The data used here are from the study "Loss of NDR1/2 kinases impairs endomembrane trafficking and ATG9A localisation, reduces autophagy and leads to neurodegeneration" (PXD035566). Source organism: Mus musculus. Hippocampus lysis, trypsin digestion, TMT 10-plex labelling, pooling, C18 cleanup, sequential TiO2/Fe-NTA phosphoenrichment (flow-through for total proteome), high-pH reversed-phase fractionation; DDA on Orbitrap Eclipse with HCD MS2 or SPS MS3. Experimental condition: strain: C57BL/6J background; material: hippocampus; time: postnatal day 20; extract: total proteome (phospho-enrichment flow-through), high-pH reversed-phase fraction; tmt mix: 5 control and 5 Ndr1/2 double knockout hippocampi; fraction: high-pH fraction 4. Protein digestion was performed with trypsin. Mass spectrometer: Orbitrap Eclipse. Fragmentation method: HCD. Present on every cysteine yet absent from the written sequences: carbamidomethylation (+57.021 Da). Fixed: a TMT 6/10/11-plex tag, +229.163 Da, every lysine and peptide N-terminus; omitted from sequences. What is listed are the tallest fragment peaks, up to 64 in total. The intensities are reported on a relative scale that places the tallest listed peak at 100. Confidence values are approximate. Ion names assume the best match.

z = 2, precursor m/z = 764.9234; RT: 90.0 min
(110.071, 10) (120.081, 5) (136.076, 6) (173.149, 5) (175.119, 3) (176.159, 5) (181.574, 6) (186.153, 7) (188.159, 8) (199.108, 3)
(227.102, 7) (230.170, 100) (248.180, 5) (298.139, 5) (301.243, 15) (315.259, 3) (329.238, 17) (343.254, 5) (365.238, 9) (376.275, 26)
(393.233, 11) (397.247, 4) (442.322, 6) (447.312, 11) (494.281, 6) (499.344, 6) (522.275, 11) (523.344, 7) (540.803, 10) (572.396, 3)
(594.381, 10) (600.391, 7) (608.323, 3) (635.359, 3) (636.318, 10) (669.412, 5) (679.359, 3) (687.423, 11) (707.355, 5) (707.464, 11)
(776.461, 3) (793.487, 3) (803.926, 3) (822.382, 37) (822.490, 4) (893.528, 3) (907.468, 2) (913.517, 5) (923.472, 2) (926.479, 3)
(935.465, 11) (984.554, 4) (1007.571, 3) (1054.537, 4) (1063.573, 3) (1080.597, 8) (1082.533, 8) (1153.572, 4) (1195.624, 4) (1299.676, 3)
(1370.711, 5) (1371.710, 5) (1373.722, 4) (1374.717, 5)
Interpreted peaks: 230.170 tag ion, 822.382 b(5), 376.275 y(1), 707.464 y(4), 935.465 b(6), 393.233 b(1), 522.275 b(2), 447.312 y(2), 636.318 b(3), 594.381 y(3), 365.238 a(1), 1082.533 b(7), 494.281 a(2), 136.076 immonium Y, 707.355 b(4), 120.081 immonium F, 1153.572 b(8), 822.490 y(5), 1054.537 a(7), 608.323 a(3), 679.359 a(4), 1007.571 y(7), 893.528 y(6), 907.468 a(6)
What it could be:
- YENADLFAK	99%
Modifications: only the fixed ones | Calculated mass: 1527.8339 Da | Precursor mass error: -1.1 ppm | Cleavages seen: 8 of 8 | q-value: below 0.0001 | Protein's organism: Mus musculus | Order taken from the database: none